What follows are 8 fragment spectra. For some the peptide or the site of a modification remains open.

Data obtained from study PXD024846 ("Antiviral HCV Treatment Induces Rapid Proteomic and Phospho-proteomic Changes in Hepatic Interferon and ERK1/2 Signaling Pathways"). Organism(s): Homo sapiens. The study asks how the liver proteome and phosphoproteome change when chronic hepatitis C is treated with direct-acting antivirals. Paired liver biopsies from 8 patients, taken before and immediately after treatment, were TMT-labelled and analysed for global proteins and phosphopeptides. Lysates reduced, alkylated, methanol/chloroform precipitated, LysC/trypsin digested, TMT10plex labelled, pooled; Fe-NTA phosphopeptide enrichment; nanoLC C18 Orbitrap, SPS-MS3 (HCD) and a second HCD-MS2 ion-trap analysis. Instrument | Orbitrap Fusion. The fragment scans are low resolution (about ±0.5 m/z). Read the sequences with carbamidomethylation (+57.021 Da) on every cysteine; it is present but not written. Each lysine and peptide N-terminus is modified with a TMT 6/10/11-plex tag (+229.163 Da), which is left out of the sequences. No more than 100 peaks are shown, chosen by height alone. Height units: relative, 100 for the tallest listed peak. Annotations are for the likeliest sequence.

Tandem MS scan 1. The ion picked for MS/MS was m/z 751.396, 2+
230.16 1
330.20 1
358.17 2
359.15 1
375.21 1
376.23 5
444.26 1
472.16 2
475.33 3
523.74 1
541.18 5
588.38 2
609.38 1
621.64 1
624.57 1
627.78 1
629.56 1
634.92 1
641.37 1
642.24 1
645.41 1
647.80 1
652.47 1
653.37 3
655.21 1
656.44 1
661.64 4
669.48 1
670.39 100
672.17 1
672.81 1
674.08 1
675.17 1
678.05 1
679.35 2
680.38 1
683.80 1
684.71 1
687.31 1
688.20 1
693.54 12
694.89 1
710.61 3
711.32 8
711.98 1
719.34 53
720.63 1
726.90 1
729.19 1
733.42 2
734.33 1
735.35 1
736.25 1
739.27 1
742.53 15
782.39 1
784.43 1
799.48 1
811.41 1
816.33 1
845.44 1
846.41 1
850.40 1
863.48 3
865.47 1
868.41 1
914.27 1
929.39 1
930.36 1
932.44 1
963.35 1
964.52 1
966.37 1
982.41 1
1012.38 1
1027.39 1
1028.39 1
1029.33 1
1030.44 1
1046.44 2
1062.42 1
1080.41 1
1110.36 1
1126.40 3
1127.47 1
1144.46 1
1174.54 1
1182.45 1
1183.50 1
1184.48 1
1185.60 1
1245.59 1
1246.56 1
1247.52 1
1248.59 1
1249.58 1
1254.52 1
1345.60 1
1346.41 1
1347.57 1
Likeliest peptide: not identified

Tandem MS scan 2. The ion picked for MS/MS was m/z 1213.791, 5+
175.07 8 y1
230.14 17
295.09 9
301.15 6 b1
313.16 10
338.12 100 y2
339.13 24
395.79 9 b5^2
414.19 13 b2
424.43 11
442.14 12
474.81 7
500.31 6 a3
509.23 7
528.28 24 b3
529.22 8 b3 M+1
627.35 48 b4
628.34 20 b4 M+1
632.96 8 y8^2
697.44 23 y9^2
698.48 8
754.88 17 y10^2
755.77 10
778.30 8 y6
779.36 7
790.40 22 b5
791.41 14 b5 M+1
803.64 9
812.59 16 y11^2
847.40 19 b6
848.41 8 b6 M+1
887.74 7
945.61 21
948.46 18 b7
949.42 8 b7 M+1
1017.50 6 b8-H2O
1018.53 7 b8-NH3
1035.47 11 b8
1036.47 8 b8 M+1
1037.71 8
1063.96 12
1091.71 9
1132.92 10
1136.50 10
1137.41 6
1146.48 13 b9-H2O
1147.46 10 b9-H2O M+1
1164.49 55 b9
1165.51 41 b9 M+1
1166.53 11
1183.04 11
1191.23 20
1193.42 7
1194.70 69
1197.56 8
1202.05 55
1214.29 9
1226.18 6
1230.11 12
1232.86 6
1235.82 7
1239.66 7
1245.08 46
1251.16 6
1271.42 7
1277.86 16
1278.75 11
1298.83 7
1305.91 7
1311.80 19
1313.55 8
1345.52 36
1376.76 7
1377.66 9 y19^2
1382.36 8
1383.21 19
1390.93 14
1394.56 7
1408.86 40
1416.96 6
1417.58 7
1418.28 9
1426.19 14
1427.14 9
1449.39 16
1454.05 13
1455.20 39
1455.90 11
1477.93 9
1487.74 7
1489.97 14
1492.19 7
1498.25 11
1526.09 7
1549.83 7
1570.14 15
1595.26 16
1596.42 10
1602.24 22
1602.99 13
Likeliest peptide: AINVYGTSEPSQES(ph)ELTTVGEKPEEPKDEVEVSDDDEKEPEVDYR 30%; else AINVYGTSEPS(ph)QESELTTVGEKPEEPKDEVEVSDDDEKEPEVDYR 30%; else AINVYGTSEPSQESELT(ph)TVGEKPEEPKDEVEVSDDDEKEPEVDYR 15%; else AINVYGTSEPSQESELTT(ph)VGEKPEEPKDEVEVSDDDEKEPEVDYR 10%; else anything else 15%
Positional isomers that this scan does not fully resolve.
From protein: Myosin light chain kinase, smooth muscle (MYLK, Q15746)

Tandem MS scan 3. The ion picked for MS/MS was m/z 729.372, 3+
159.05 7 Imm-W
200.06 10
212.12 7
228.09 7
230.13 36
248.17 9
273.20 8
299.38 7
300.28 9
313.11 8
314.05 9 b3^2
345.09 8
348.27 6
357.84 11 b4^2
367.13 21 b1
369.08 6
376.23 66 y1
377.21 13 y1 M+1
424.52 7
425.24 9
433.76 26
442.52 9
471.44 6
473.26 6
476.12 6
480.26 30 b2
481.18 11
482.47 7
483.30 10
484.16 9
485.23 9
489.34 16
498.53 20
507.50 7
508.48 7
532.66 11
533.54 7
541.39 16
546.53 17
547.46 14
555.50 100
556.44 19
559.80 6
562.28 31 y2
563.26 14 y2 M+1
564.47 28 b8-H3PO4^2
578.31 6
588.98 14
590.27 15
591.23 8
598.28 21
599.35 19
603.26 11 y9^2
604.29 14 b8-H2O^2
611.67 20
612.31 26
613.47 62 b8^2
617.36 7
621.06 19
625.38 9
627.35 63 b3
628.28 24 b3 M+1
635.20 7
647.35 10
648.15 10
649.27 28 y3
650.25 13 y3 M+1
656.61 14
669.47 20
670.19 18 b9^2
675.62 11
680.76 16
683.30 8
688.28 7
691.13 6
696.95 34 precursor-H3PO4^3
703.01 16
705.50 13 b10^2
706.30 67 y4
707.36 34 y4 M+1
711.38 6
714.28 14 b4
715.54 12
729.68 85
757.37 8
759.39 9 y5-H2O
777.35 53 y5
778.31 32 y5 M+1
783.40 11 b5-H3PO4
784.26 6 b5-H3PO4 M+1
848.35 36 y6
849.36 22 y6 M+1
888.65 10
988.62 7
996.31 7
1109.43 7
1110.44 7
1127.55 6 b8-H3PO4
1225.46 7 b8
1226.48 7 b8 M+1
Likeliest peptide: HLFSS(ph)TENLAAGSWK 45%; else HLFSST(ph)ENLAAGSWK 40%; else HLFS(ph)STENLAAGSWK 10%
Positional isomers that this scan does not fully resolve.
From protein: Rab11 family-interacting protein 1 (RAB11FIP1, Q6WKZ4)

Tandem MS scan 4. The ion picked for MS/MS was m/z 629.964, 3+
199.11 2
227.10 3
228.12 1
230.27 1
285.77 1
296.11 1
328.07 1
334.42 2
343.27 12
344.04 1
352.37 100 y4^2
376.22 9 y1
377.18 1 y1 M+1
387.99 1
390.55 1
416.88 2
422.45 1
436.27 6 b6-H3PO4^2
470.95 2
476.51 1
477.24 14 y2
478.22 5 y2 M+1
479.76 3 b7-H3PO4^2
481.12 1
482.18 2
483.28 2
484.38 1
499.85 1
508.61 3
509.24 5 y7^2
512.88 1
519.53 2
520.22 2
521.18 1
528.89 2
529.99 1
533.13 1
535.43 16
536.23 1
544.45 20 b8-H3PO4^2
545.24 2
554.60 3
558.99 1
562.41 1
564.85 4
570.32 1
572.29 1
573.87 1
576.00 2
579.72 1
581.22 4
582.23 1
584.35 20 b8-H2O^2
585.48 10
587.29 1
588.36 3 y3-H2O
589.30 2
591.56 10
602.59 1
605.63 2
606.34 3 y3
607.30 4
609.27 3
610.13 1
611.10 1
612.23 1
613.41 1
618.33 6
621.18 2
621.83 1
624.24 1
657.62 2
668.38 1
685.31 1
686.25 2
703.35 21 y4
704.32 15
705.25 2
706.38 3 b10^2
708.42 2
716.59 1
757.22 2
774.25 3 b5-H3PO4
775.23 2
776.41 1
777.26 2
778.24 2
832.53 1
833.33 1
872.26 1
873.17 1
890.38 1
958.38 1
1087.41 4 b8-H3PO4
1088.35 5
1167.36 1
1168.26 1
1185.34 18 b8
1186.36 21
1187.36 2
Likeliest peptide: DSCIS(ph)PSEPETK 95%
Elemental formula: C70[13C]8H129N16[15N]2O31PS
Intensity explained: 54%
Cleavages seen: 5 of 11
From protein: E3 ubiquitin-protein ligase DTX3L (DTX3L, Q8TDB6)

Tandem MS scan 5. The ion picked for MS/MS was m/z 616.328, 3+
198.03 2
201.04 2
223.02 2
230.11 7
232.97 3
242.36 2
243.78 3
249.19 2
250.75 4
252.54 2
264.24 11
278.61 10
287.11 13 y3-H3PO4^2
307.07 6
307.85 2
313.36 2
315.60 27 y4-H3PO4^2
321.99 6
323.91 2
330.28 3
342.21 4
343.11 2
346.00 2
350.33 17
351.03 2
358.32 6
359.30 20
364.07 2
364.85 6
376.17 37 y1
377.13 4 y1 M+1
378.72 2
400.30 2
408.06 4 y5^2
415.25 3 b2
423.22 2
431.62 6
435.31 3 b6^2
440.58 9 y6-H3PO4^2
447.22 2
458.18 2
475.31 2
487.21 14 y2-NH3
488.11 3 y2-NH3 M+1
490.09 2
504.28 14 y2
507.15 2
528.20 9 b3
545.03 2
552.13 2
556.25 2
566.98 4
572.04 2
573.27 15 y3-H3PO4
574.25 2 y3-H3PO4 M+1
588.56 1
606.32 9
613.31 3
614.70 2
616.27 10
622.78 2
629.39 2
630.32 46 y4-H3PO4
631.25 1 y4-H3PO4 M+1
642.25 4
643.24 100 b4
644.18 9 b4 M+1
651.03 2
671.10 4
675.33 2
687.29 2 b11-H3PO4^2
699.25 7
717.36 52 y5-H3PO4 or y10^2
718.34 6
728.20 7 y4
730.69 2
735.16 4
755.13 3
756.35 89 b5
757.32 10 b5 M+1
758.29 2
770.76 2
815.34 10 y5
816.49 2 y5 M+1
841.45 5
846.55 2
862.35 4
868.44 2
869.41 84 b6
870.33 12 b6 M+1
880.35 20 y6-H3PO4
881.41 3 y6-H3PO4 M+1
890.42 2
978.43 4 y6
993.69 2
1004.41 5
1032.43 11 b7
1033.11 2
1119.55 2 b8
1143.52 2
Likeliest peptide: QGIDILYSGS(ph)QK 99%
Elemental formula: C73[13C]8H134N17[15N]2O27P
Intensity explained: 71%
Cleavages seen: 9 of 11
From protein: Alanine--glyoxylate aminotransferase (AGXT, P21549)

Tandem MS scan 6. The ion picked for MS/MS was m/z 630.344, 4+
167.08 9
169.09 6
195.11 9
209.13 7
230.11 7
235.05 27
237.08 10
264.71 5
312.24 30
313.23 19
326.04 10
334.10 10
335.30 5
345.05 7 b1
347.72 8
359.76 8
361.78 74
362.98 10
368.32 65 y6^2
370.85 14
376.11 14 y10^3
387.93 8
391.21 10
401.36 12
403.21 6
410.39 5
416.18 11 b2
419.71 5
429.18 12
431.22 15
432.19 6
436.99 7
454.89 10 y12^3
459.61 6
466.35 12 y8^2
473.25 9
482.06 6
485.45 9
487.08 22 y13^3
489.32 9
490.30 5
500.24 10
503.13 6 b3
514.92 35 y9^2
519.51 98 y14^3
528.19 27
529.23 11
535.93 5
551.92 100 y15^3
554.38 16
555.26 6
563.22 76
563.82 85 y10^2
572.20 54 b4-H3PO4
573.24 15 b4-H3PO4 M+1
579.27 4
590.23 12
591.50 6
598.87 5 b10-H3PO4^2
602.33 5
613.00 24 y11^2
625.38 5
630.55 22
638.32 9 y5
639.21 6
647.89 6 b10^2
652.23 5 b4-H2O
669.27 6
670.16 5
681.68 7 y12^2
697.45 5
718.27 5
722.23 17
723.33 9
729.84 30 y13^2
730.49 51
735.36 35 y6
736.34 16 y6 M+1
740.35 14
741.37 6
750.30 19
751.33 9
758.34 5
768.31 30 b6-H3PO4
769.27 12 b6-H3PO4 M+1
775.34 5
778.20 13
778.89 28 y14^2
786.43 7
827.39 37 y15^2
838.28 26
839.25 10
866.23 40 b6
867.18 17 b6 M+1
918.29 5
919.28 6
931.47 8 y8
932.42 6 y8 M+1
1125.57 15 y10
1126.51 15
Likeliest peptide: DASS(ph)PVPPPHVPPPVPPLRPR 85%; else DAS(ph)SPVPPPHVPPPVPPLRPR 15%
Positional isomers that this scan does not fully resolve.
Elemental formula: C110[13C]4H182N30[15N]O31P
Intensity explained: 51%
Cleavages seen: 13 of 20
From protein: Sorbin and SH3 domain-containing protein 2 (SORBS2, O94875)

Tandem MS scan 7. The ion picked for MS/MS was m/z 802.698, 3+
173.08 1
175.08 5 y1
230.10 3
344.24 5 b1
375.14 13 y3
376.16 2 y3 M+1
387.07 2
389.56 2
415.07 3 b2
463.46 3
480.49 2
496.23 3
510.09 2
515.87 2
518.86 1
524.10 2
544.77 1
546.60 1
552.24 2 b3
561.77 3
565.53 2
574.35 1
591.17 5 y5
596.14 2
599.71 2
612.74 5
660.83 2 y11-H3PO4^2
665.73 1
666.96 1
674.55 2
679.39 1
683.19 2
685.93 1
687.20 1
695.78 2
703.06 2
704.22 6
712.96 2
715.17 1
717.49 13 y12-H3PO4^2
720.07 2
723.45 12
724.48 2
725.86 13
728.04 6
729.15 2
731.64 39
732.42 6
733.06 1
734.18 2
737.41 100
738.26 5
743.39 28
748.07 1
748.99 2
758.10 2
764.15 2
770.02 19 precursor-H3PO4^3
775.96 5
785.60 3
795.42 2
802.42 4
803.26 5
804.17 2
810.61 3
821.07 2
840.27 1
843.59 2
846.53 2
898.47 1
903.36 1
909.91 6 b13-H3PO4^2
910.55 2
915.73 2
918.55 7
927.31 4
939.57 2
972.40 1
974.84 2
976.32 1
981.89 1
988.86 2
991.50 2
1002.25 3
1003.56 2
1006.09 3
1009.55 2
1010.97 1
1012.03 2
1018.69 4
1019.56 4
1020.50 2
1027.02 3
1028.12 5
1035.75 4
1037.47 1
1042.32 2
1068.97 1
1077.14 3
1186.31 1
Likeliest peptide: NAHS(ph)RLES(ph)YRPDTDLSR 95%
Elemental formula: C91[13C]4H155N30[15N]O38P2
Intensity explained: 17%
Cleavages seen: 6 of 16
From protein: Cyclin-Y (CCNY, Q8ND76)

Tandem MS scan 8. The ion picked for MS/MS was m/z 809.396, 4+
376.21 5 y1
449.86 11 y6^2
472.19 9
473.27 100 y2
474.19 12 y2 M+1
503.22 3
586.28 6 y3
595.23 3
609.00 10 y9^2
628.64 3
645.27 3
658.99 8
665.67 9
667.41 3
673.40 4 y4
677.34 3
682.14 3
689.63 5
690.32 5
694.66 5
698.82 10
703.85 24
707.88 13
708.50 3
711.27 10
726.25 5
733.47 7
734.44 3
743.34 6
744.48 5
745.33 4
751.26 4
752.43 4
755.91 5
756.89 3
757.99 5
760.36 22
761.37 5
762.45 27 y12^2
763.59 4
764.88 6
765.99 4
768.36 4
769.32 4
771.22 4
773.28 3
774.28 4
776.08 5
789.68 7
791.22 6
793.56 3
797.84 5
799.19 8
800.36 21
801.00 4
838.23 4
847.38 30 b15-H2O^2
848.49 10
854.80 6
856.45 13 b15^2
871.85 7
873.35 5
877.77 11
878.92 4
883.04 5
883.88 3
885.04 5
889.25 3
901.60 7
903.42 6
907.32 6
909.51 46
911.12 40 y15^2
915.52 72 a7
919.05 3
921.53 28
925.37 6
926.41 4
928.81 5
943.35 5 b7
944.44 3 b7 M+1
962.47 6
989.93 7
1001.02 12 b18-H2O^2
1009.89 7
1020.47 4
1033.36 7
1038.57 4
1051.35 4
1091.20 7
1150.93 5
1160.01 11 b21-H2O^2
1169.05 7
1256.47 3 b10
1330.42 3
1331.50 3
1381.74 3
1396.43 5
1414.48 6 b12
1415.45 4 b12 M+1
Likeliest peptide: TASISSS(ph)PSEGTPTVGSYGCTPQSLPK 60%; else TAS(ph)ISSSPSEGTPTVGSYGCTPQSLPK 25%; else T(ph)ASISSSPSEGTPTVGSYGCTPQSLPK 5%
Positional isomers that this scan does not fully resolve.
From protein: La-related protein 1 (LARP1, Q6PKG0)